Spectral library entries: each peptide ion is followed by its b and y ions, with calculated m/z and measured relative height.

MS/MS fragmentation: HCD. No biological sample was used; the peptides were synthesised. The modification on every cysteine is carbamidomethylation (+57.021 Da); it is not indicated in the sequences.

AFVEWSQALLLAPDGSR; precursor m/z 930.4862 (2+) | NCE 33
(175.119, 8)[y1] (219.113, 42)[b2] (318.181, 25)[b3]
(319.172, 71)[y3] (434.199, 4)[y4] (447.224, 19)[b4]
(531.252, 93)[y5] (602.289, 100)[y6] (633.303, 10)[b5]
(715.373, 65)[y7] (720.335, 4)[b6] (828.457, 57)[y8]
(848.394, 4)[b7] (919.431, 11)[b8] (941.541, 49)[y9]
(1012.579, 46)[y10] (1032.515, 7)[b9] (1140.637, 26)[y11]
(1145.599, 3)[b10] (1227.669, 56)[y12] (1413.749, 26)[y13]
(1542.791, 9)[y14]

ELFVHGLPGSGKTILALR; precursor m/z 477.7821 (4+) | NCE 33
(175.119, 23)[y1] (243.134, 3)[b2] (288.203, 13)[y2]
(320.206, 2)[y9³⁺] (359.240, 45)[y3] (371.564, 19)[y11³⁺]
(407.779, 2)[y7²⁺] (436.290, 3)[y8²⁺] (472.324, 73)[y4]
(473.953, 25)[y14³⁺] (479.806, 12)[y9²⁺] (506.975, 3)[y15³⁺]
(508.317, 43)[y10²⁺] (555.998, 10)[y16³⁺] (556.843, 100)[y11²⁺]
(585.408, 43)[y5] (613.385, 5)[y12²⁺] (641.896, 7)[y13²⁺]
(683.351, 3)[b6] (686.456, 78)[y6] (710.425, 10)[y14²⁺]
(814.551, 5)[y7] (871.572, 12)[y8] (958.604, 7)[y9]
(1015.626, 14)[y10] (1112.679, 6)[y11]

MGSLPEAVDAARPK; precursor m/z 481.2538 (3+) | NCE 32
(147.113, 2)[y1] (189.069, 10)[b2] (244.166, 8)[y2]
(271.674, 4)[y5²⁺] (276.101, 17)[b3] (329.188, 5)[y6²⁺]
(378.722, 4)[y7²⁺] (389.185, 4)[b4] (400.267, 4)[y3]
(414.240, 4)[y8²⁺] (471.304, 15)[y4] (478.762, 3)[y9²⁺]
(486.238, 1)[b5] (527.288, 100)[y10²⁺] (542.341, 36)[y5]
(583.830, 8)[y11²⁺] (615.281, 7)[b6] (627.346, 2)[y12²⁺]
(655.857, 12)[y13²⁺] (657.368, 89)[y6] (686.318, 6)[b7]
(756.436, 27)[y7] (827.473, 33)[y8] (956.516, 15)[y9]
(1053.569, 26)[y10]

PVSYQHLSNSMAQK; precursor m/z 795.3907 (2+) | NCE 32
(147.113, 40)[y1] (197.128, 45)[b2] (275.171, 35)[y2]
(284.160, 47)[b3] (346.208, 46)[y3] (477.249, 16)[y4]
(557.270, 32)[b10²⁺] (564.281, 30)[y5] (575.282, 24)[b5]
(653.814, 25)[y11²⁺] (678.324, 27)[y6] (697.330, 100)[y12²⁺]
(712.341, 32)[b6] (746.864, 26)[y13²⁺] (765.356, 93)[y7]
(825.425, 28)[b7] (878.440, 67)[y8] (1015.499, 91)[y9]
(1026.500, 25)[b9] (1306.621, 28)[y11] (1393.653, 29)[y12]

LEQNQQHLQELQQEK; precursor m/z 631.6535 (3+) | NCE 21
(243.134, 58)[b2] (371.193, 10)[b3] (485.235, 2)[b4]
(496.251, 5)[b8²⁺] (508.275, 2)[y8²⁺] (532.273, 2)[y4]
(560.281, 5)[b9²⁺] (576.804, 10)[y9²⁺] (613.294, 5)[b5]
(624.802, 5)[b10²⁺] (640.833, 18)[y10²⁺] (645.357, 2)[y5]
(704.863, 10)[y11²⁺] (761.884, 45)[y12²⁺] (774.399, 5)[y6]
(809.403, 2)[b13²⁺] (825.913, 100)[y13²⁺] (890.435, 22)[y14²⁺]
(902.458, 2)[y7]

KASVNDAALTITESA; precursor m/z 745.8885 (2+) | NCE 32
(177.087, 62)[y2] (200.139, 4)[b2] (287.171, 3)[b3]
(306.130, 14)[y3] (343.677, 6)[b7²⁺] (379.196, 6)[b8²⁺]
(386.240, 6)[b4] (407.177, 17)[y4] (435.738, 8)[b9²⁺]
(486.261, 41)[b10²⁺] (500.283, 4)[b5] (593.327, 26)[b12²⁺]
(615.310, 14)[b6] (686.347, 18)[b7] (701.365, 9)[b14²⁺]
(757.384, 70)[b8] (870.468, 100)[b9] (971.516, 91)[b10]
(1084.600, 35)[b11] (1185.647, 10)[b12] (1314.690, 4)[b13]

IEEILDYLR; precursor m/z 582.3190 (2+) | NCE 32
(175.119, 13)[y1] (243.134, 77)[b2] (288.203, 6)[y2]
(340.192, 2)[y5²⁺] (372.177, 42)[b3] (451.266, 40)[y3]
(485.261, 5)[b4] (566.293, 43)[y4] (679.377, 75)[y5]
(792.461, 45)[y6] (921.504, 100)[y7] (1050.547, 37)[y8]

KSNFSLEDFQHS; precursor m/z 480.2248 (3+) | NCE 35
(106.050, 46)[y1] (243.109, 100)[y2] (330.177, 31)[b3]
(371.167, 15)[y3] (477.246, 31)[b4] (518.236, 23)[y4]
(564.278, 54)[b5] (633.263, 46)[y5] (677.362, 38)[b6]
(762.305, 46)[y6]

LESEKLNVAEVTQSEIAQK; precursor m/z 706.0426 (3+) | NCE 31
(147.113, 57)[y1] (243.134, 64)[b2] (275.171, 7)[y2]
(330.166, 7)[b3] (346.208, 57)[y3] (457.253, 7)[b8²⁺]
(459.293, 21)[y4] (492.772, 7)[b9²⁺] (557.293, 21)[b10²⁺]
(587.304, 7)[b5] (588.335, 7)[y5] (657.351, 43)[b12²⁺]
(675.367, 100)[y6] (803.426, 43)[y7] (814.430, 21)[b7]
(904.473, 100)[y8] (913.499, 29)[b8] (937.497, 21)[y17²⁺]
(984.536, 7)[b9] (1003.542, 36)[y9] (1113.579, 43)[b10]
(1132.584, 21)[y10]

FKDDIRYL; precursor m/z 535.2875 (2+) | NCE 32
(132.102, 4)[y1] (276.171, 8)[b2] (388.208, 2)[b6²⁺]
(391.198, 3)[b3] (451.266, 5)[y3] (461.753, 28)[y7²⁺]
(469.740, 3)[b7²⁺] (506.225, 2)[b4] (564.350, 42)[y4]
(679.377, 17)[y5] (794.404, 100)[y6] (922.499, 12)[y7]
(938.473, 1)[b7]

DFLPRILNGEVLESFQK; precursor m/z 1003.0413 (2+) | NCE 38
(147.113, 31)[y1] (263.103, 58)[b2] (275.171, 34)[y2]
(376.187, 16)[b3] (422.240, 22)[y3] (509.272, 31)[y4]
(578.311, 11)[b10²⁺] (629.341, 14)[b5] (638.314, 14)[y5]
(742.425, 4)[b6] (751.398, 10)[y6] (855.509, 19)[b7]
(945.528, 3)[y16²⁺] (969.552, 11)[b8] (1026.573, 10)[b9]
(1155.616, 100)[b10] (1254.684, 51)[b11] (1367.768, 6)[b12]
(1496.811, 17)[b13] (1583.843, 5)[b14]